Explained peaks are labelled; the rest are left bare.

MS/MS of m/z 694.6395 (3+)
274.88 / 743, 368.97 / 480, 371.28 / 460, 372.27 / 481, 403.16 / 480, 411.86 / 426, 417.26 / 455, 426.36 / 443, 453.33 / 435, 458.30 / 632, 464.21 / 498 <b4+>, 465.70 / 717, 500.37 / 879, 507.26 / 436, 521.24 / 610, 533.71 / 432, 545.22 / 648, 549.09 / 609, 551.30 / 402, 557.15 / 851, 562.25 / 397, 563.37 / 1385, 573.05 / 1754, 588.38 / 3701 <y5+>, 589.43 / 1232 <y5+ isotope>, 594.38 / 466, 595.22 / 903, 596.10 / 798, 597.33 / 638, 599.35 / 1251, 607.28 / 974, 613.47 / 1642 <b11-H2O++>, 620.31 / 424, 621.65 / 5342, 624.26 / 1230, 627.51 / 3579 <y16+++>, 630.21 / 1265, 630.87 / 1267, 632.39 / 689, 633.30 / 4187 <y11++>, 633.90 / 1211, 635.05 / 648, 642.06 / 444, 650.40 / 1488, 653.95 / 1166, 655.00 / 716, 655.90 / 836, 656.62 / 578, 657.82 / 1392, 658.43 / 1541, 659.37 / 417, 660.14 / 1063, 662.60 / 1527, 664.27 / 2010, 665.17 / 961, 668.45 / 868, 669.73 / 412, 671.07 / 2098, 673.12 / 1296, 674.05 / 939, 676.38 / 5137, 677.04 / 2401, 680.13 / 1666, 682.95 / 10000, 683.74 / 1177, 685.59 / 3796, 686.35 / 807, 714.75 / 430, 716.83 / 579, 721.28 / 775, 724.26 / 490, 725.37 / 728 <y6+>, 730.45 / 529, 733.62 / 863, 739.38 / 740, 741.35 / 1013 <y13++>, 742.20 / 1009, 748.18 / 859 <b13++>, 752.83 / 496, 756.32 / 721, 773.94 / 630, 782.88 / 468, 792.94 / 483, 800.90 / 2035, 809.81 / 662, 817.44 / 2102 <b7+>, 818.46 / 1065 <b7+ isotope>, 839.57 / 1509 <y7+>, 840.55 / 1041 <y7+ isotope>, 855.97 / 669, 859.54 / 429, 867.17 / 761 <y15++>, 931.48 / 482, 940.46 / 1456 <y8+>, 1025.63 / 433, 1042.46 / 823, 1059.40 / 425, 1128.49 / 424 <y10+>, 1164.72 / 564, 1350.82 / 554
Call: SDFNHTDHSTTNHSQTPR, 99%
Chemical formula: C84H124N30O33 | Calculated mass: 2080.8947 Da | Cleavages seen: 10 of 17 | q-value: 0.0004 | Protein match: Serine protease HtrA-like (NWMN_1621, A0A0H3K902) | Protein positions: 2-19 | Residues the ladder does not order: S1-D2, T6-D7, S9-T10, S14-R18

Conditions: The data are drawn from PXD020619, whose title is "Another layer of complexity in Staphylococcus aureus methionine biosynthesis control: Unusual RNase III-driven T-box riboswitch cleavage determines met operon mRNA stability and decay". The sample under study is from Staphylococcus aureus subsp. aureus str. Newman. Experimental condition: strain: Newman; material: cells; medium: chemically defined medium without methionine; treatment: methionine addition after methionine deprivation; dose: 10 mM methionine; time: 60 min after methionine addition; method: Orbitrap Elite, label-free. Proteins were cut into peptides with trypsin. Precursors were fragmented using CID. The fragment scans are low resolution (about ±0.5 m/z).